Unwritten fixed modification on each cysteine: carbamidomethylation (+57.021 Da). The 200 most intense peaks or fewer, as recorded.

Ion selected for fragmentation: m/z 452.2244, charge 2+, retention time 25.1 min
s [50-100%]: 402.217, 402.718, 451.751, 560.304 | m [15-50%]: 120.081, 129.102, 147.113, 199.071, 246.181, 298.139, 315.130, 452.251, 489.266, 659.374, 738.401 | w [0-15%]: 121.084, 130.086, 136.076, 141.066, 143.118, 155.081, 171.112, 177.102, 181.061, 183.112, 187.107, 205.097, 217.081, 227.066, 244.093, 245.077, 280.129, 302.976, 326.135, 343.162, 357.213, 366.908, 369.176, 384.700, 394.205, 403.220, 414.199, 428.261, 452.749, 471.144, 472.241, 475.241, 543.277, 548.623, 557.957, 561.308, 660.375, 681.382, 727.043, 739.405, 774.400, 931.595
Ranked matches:
1. EDVANEVK (firm, 99%)
PTMs: none
Molecular formula: C37H62N10O16
Calculated monoisotopic mass: 902.4345 Da
Mass error: -0.3 ppm
Share of listed intensity explained: 36%
Cleavages seen: 6 of 7
Order not fixed by the main ion series: N5-E6
Fragment assignments:
147.11,y1
246.18,y2
489.27,y4
560.30,y5
659.37,y6
774.40,y7
245.08,b2
129.10,y1-H2O
130.09,y1-NH3
357.21,y3-H2O
472.24,y4-NH3
543.28,y5-NH3
227.07,b2-H2O
326.14,b3-H2O
217.08,a2
315.13,internal ANE
343.16,internal NEV
414.20,internal VANE
561.31,y5 iso1
660.38,y6 iso1

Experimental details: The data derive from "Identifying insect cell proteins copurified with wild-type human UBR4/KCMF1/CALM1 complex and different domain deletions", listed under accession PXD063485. Sampled organism(s): Trichoplusia ni. Conditions of this sample: strain: High Five cells; material: purified recombinant human UBR4/KCMF1/CALM1 complex with copurified insect proteins; extract: HisTrap affinity and size-exclusion purification. enzyme=trypsin. Spectra were recorded on Orbitrap Exploris 480 using HCD fragmentation.